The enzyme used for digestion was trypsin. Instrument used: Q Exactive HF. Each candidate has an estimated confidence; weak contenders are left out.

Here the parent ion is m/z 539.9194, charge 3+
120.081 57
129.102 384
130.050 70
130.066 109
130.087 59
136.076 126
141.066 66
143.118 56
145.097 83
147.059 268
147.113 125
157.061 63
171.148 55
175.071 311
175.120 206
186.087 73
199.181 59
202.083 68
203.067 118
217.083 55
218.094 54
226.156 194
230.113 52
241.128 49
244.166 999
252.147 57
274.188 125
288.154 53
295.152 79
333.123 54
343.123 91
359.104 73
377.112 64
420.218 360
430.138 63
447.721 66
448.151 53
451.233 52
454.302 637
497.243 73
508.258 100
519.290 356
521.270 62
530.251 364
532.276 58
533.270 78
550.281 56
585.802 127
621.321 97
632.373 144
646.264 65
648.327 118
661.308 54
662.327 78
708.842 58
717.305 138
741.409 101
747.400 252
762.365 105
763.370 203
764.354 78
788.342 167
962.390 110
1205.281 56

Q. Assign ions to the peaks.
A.
mz,ion
129.102,y1-H2O
130.087,y1-NH3
147.113,y1
175.071,a2
203.067,b2
226.156,y2-H2O
244.166,y2
333.123,internal SC(pam)A
359.104,b3-H2O
377.112,b3
430.138,b4-H2O
448.151,b4
454.302,y4
550.281,y10++
585.802,y11++
621.321,y12++
741.409,y7

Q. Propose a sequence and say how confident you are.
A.
1) N(deam)SC(pam)AADDKATDPLPK	firm, 98%

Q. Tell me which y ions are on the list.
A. y1, y2, y4, y7, y10, y11 and y12.

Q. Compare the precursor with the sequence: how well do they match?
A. The theoretical value, m/z 539.9190, yields a relative error of +0.7 ppm.